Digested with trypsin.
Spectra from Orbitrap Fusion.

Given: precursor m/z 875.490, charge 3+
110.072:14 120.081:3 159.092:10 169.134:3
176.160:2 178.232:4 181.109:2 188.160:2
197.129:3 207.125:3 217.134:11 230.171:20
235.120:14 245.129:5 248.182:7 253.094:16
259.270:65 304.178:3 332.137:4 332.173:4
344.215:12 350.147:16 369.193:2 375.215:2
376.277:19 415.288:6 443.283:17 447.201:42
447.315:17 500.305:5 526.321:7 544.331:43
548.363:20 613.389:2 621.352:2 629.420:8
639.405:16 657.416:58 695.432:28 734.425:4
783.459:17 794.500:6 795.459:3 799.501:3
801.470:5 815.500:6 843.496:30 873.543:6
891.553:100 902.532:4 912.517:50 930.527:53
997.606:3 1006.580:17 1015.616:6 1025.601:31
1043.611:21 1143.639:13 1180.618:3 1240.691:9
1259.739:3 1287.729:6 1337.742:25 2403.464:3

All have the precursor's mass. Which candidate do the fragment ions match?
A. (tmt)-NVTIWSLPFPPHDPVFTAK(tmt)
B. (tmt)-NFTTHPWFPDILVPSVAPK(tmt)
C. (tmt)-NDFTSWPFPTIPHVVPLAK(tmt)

A ((tmt)-NVTIWSLPFPPHDPVFTAK(tmt)).

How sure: 0.99
Ion assignments: y1 = 376.28, y2 = 447.32, y3 = 548.36, y4 = 695.43, y5 = 794.50, y6 = 891.55, y7 = 1006.58, y8 = 1143.64, y9 = 1240.69, y10 = 1337.74, b1 = 344.22, b2 = 443.28, b3 = 544.33, b4 = 657.42, b5 = 843.50, b6 = 930.53, b7 = 1043.61, b9 = 1287.73, y6-H2O = 873.54, b3-H2O = 526.32, b4-H2O = 639.41, b6-H2O = 912.52, b7-H2O = 1025.60, a2 = 415.29, a4 = 629.42, a5 = 815.50, a6 = 902.53, a7 = 1015.62, a9 = 1259.74, PV-CO internal = 169.13, PV internal = 197.13, PH-CO internal = 207.13, PF-CO internal = 217.13, PH internal = 235.12, PF internal = 245.13, HD internal = 253.09, PPH internal = 332.17, PHD internal = 350.15, PPHD internal = 447.20, immonium H = 110.07, immonium F = 120.08, immonium W = 159.09, cleaved tag = 230.17